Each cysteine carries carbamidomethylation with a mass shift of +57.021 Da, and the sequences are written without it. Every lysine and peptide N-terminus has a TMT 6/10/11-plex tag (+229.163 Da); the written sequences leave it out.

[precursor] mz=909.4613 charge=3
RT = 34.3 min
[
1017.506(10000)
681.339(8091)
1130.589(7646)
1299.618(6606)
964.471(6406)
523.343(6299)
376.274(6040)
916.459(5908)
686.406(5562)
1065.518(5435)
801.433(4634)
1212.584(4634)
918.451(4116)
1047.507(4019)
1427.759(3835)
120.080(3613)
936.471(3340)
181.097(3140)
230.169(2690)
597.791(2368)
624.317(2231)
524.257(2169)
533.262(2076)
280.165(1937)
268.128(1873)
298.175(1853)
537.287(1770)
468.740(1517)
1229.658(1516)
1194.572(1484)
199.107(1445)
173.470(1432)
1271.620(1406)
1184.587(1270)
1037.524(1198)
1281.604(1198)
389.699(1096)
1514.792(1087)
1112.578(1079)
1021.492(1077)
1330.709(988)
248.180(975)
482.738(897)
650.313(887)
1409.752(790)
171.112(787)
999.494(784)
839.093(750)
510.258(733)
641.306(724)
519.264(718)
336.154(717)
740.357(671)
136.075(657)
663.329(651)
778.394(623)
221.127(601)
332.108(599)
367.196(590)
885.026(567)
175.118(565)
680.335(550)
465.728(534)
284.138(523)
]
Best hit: SGYSGPWTFSPTVLTN[+0.9840]DYFK - 99%
PTMs: deamidation on N16; Chemical formula: C123[13C]8H186N24[15N]2O37; Intensity explained: 82%; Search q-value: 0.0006; Protein match: Peroxidase (CTHT_0054130, G0SBM7); Position in protein: 249-268; Taxon: Chaetomium thermophilum; Residues the ladder does not order: S1-Y3
Peak labels:
[
1017.506(10000) [y6]
681.339(8091) [b5]
1130.589(7646) [y7]
1299.618(6606) [b10]
964.471(6406) [b7]
523.343(6299) [y2]
376.274(6040) [y1]
916.459(5908) [y5]
686.406(5562) [y3]
1065.518(5435) [b8]
801.433(4634) [y4]
1212.584(4634) [b9]
918.451(4116) [n/a]
1047.507(4019) [b8-H2O]
1427.759(3835) [y10]
120.080(3613) [imm(F)]
936.471(3340) [a7]
181.097(3140) [internal-PT-H2O]
230.169(2690) [whole tag]
597.791(2368) [n/a]
624.317(2231) [b4]
524.257(2169) [n/a]
533.262(2076) [n/a]
280.165(1937) [internal-PTV-H2O]
268.128(1873) [n/a]
298.175(1853) [internal-PTV]
537.287(1770) [b3]
468.740(1517) [n/a]
1229.658(1516) [y8]
1194.572(1484) [b9-H2O]
199.107(1445) [internal-PT]
173.470(1432) [n/a]
1271.620(1406) [a10]
1184.587(1270) [a9]
1037.524(1198) [a8]
1281.604(1198) [b10-H2O]
389.699(1096) [n/a]
1514.792(1087) [y11]
1112.578(1079) [y7-H2O]
1021.492(1077) [n/a]
1330.709(988) [y9]
248.180(975) [n/a]
482.738(897) [n/a]
650.313(887) [n/a]
1409.752(790) [y10-H2O]
171.112(787) [internal-PT-CO]
999.494(784) [y6-H2O]
839.093(750) [n/a]
510.258(733) [n/a]
641.306(724) [n/a]
519.264(718) [n/a]
336.154(717) [internal-TFS]
740.357(671) [n/a]
136.075(657) [imm(Y)]
663.329(651) [b5-H2O]
778.394(623) [b6]
221.127(601) [n/a]
332.108(599) [internal-TN[+0.9840]D]
367.196(590) [n/a]
885.026(567) [n/a]
175.118(565) [n/a]
680.335(550) [n/a]
465.728(534) [n/a]
284.138(523) [internal-PW]
]

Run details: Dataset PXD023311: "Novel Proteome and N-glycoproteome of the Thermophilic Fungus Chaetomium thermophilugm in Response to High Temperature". Sampled organism(s): Thermochaetoides thermophila. The proteins had been digested by trypsin. MS2 spectra: HCD, acquired on Q Exactive Plus.